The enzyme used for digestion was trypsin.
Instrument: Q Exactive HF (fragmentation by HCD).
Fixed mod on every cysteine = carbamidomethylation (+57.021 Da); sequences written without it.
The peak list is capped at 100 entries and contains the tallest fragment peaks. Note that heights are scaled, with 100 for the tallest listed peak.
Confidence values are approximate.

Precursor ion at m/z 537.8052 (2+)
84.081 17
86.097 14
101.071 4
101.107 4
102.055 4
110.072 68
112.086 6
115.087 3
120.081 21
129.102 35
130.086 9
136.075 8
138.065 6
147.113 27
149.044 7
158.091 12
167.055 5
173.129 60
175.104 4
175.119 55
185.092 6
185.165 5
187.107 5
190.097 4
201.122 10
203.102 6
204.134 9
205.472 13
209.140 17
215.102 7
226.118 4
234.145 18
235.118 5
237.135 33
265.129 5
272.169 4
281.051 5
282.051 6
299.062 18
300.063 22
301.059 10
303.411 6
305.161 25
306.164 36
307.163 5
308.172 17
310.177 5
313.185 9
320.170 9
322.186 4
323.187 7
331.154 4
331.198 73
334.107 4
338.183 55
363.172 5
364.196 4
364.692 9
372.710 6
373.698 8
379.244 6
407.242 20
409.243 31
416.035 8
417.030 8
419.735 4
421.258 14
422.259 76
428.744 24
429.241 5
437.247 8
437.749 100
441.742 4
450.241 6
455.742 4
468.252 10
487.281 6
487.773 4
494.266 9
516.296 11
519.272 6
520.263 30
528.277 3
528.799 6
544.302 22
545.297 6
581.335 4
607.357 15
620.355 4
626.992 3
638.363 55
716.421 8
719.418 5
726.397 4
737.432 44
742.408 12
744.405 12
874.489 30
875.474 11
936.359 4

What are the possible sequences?
TVHVGIHPSK (very strong, 99%)

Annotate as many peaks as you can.
84.08: K-17 immonium
86.10: L/I immonium
101.11: K immonium
110.07: H immonium
129.10: y1-18
130.09: y1-17
147.11: y1
173.13: a2
185.09: int. PS
201.12: b2
209.14: int. VH-28
234.15: y2
235.12: int. HP
237.14: int. VH
308.17: int. GIH
313.19: y3-18
320.17: b3-18
331.20: y3
338.18: b3
372.71: b7(2+)
407.24: int. HVGI
428.74: y8-18(2+)
429.24: y8-17(2+)
437.25: b4
437.75: y8(2+)
450.24: y4-18
455.74: b9-18(2+)
468.25: y4
487.28: y9(2+)
494.27: b5
528.80: precursor-18(2+)
581.34: y5
607.36: b6
620.36: y6-18
638.36: y6
716.42: a7
719.42: y7-18
726.40: b7-18
737.43: y7
744.41: b7
874.49: y8